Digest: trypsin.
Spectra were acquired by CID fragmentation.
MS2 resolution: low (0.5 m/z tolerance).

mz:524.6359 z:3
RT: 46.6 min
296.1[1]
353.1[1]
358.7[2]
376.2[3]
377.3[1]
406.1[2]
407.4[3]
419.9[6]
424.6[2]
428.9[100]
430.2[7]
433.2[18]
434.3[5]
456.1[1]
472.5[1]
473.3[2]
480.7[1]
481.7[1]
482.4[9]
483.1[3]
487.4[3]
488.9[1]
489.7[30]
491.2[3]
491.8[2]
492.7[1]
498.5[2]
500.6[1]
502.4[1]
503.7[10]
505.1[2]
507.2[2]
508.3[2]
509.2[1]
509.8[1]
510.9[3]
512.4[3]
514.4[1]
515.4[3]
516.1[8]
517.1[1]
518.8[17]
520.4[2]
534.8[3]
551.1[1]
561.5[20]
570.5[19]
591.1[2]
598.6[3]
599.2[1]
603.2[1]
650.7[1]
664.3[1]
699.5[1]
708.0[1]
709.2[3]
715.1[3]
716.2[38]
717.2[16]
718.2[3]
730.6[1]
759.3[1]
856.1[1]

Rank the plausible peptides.
[+229.1629]-WNSVPPASAGK[+229.1629] 0.98

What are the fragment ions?
- 376.2: y1
- 428.9: y7 2+
- 433.2: y2
- 434.3: y2 isotope
- 482.4: b7-H2O 2+
- 491.2: b7 2+
- 518.8: precursor-H2O 3+
- 534.8: b8 2+
- 561.5: b9-H2O 2+
- 570.5: b9 2+
- 716.2: b4
- 717.2: b4 isotope

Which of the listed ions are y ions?
y1, y2 and y7.

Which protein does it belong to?
Protein LYRIC (Mtdh, Q80WJ7), residues 301 to 311.

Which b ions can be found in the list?
b4, b7, b8 and b9.

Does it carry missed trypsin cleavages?
Missed cleavages: none.